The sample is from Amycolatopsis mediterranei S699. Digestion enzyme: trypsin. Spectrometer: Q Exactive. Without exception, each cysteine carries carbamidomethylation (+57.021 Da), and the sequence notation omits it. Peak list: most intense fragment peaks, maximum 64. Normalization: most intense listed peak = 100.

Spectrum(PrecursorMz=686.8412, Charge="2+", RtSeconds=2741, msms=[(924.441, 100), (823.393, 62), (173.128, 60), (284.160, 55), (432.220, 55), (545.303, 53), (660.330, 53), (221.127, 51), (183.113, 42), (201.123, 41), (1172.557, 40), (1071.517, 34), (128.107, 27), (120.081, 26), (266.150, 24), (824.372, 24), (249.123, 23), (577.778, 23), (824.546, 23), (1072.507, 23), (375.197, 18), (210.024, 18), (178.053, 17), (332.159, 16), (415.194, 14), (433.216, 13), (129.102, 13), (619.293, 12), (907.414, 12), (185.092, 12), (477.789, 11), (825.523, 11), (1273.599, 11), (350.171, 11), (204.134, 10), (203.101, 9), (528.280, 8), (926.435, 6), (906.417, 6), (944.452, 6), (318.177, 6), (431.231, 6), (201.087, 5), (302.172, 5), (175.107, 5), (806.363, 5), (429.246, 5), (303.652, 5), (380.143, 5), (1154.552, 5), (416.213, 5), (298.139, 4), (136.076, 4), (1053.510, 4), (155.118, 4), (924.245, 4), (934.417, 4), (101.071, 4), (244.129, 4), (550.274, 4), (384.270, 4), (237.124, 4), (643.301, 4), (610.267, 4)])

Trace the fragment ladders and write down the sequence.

Precursor (2+) at m/z 686.8412: neutral mass 1371.668 Da.

y series, C-terminal end first, starting from the mass of water plus a proton (19.018):
y2 204.134: +185.116 = a gap, perhaps G + K
y3 318.177: +114.043 = N
y4 375.197: +57.020 = G
y5 432.220: +57.023 = G
y6 545.303: +113.083 = L/I
y7 660.330: +115.027 = D
y8 823.393: +163.063 = Y
y9 924.441: +101.048 = T
y10 1071.517: +147.076 = F
y11 1172.557: +101.040 = T
y12 1273.599: +101.042 = T
Taking the last y ion from MH+ leaves 99.08 = V

The b series goes from the N-terminus, and its starting value is a proton (1.007):
b2 201.123: +200.116 = a gap, perhaps L/I + S, or T + V
b3 302.172: +101.049 = T

That gives VTTFTYDLGGN<gap 185.116>; these steps do not settle the rest. Read L as L or I.

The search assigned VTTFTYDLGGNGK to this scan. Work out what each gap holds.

185.116 = GK (calculated 185.116)
The whole peptide comes to 1371.667 Da, against 1371.668 measured.

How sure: 99%
Identified fragments: 120.08 is immonium F, 129.10 is y1-18, 136.08 is immonium Y, 173.13 is a2, 175.11 is internal TT-28, 183.11 is b2-18, 185.09 is internal TT-18, 201.12 is b2, 203.10 is internal TT, 204.13 is y2, 221.13 is internal TF-28, 249.12 is internal TF, 284.16 is b3-18, 302.17 is b3, 318.18 is y3, 332.16 is internal TTF-18, 350.17 is internal TTF, 375.20 is y4, 380.14 is internal TYD, 415.19 is y5-17, 431.23 is b4-18, 432.22 is y5, 528.28 is y6-17, 545.30 is y6, 577.78 is y11-18^2, 643.30 is y7-17, 660.33 is y7, 806.36 is y8-17, 823.39 is y8, 907.41 is y9-17, 924.44 is y9, 1071.52 is y10, 1154.55 is y11-18, 1172.56 is y11, 1273.60 is y12